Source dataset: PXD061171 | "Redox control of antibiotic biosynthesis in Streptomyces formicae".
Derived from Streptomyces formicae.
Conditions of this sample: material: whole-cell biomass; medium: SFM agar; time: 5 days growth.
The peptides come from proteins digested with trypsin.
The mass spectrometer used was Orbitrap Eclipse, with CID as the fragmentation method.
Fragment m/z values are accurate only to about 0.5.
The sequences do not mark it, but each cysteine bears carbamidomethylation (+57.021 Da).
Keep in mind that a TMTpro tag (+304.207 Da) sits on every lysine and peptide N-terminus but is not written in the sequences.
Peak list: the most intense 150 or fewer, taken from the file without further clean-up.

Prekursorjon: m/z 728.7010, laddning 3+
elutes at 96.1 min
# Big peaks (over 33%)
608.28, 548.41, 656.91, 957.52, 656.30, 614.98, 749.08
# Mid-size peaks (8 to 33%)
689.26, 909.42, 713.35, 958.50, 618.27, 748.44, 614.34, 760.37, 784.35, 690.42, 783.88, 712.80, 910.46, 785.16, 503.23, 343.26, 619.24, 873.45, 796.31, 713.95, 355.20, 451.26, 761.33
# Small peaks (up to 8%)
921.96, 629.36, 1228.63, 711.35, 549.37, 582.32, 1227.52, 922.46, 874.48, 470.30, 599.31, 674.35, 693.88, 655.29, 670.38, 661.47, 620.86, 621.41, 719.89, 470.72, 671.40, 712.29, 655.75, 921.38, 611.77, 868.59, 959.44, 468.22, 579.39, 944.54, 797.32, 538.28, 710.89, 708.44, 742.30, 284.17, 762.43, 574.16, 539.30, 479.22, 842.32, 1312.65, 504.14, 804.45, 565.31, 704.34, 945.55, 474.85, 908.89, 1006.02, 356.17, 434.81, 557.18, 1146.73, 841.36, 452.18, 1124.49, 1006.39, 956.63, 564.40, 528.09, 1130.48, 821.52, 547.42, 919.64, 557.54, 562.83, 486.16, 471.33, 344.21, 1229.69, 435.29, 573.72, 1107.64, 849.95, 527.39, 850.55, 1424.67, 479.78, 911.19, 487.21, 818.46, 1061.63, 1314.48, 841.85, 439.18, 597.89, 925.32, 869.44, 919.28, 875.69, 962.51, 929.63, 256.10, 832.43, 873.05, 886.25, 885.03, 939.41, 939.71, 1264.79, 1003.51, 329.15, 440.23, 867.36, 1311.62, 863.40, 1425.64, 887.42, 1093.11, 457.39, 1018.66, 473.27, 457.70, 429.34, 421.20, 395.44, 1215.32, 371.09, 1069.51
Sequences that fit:
1. FFADTAPWALAADCPAR: 99%
Modifications: only the fixed ones
Formula: C94[13C]7H147N23[15N]2O27S
Error: +0.8 ppm
Bonds covered: 10 of 16
Neutral mass: 2183.081 Da
Order not fixed by the main ion series: F1-F2, D4-A6, P7-W8, P15-R17
Fragment matches: 343.26 [y3+] | 503.23 [y4+] | 618.27 [y5+] | 689.26 [y6+] | 760.37 [y7+] | 873.45 [y8+] | 944.54 [y9+] | 1227.52 [y11+] | 614.34 [y11++] | 599.31 [b2+] | 670.38 [b3+] | 957.52 [b6+] | 620.86 [b8++] | 656.30 [b9++] | 713.35 [b10++] | 748.44 [b11++] | 783.88 [b12++] | 742.30 [y7-H2O+] | 504.14 [y4+ isotope] | 619.24 [y5+ isotope] | 690.42 [y6+ isotope] | 761.33 [y7+ isotope] | 874.48 [y8+ isotope] | 958.50 [b6+ isotope]